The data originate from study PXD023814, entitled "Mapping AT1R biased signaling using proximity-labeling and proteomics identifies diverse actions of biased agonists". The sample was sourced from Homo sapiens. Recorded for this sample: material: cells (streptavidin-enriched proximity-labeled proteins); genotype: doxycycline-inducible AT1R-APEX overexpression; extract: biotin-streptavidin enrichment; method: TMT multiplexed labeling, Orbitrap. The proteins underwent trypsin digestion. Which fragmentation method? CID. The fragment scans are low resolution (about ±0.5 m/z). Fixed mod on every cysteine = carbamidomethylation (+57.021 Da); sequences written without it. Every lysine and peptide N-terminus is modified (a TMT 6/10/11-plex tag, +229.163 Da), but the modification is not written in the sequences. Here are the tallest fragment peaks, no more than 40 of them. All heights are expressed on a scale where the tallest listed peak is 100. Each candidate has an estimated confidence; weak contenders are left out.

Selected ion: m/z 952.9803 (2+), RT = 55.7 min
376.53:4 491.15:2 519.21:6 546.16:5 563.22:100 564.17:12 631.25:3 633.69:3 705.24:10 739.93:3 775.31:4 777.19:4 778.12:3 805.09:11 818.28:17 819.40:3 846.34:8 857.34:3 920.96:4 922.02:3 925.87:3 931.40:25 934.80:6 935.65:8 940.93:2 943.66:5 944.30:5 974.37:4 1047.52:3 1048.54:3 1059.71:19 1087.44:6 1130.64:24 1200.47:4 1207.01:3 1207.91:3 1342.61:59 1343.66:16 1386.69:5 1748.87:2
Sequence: CEWLIQAPDPYQR
Chance of being right: 99%
Modified residues: only the fixed ones
Formula: C83[13C]4H130N21[15N]O24S
Theoretical neutral mass: 1903.9454 Da
Mass error: +0.4 ppm
Species: Homo sapiens
Neutral mass: 1903.946 Da
Order not fixed by the main ion series: C1-E2, P8-D9, P10-R13
Marked peaks:
y4: 563.22
y6: 775.31
y7: 846.34
y8: 974.37
y9: 1087.44
y10: 1200.47
y11: 1386.69
b2: 519.21
b3: 705.24
b4: 818.28
b5: 931.40
b7: 1130.64
b9: 1342.61
y4-NH3: 546.16
a2: 491.15
y4 iso1: 564.17
b4 iso1: 819.40
b9 iso1: 1343.66